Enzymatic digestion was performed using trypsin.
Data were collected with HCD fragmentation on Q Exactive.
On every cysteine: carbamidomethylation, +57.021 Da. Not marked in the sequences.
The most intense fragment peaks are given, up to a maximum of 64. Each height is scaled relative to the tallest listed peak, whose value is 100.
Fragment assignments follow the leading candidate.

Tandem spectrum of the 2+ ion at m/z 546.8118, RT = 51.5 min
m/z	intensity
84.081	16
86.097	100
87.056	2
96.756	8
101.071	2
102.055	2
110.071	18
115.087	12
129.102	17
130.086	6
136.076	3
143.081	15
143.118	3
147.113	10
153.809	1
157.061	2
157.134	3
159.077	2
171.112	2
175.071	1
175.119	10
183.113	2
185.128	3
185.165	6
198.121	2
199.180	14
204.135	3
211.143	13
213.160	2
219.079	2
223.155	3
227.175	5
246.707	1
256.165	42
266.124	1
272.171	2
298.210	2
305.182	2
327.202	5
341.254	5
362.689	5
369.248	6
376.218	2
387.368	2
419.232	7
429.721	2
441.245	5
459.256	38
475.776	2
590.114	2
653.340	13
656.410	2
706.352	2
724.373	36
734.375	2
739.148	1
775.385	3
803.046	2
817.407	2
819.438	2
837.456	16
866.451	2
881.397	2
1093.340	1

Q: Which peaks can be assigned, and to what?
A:
y1 +K 147.113
y2 +G 204.135
y3 +T 305.182
y5 +PG 459.256
y7 +GH 653.340
y8 +A 724.373
y8^2 362.689
y9 +I 837.456
y9^2 419.232
y10^2 +L 475.776
b2 +AA 143.081
b3 +L 256.165
b4 +I 369.248
y1-H2O 129.102
y1-NH3 130.086
y5-H2O 441.245
y9-H2O 819.438
a2 115.087
a4 341.254
internal-AL-CO 157.134
internal-GT 159.077
internal-AL 185.128
internal-LI-CO 199.180
internal-LI 227.175
internal-AGH 266.124
internal-ALI 298.210
Imm-K-NH3 84.081
Imm-L/I 86.097
Imm-H 110.071

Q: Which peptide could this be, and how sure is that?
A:
  AALIAGHPGTGK - firm

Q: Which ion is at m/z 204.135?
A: You are looking at y2 at m/z 204.135, which corresponds to the last 2 residues (GK), charge 1+.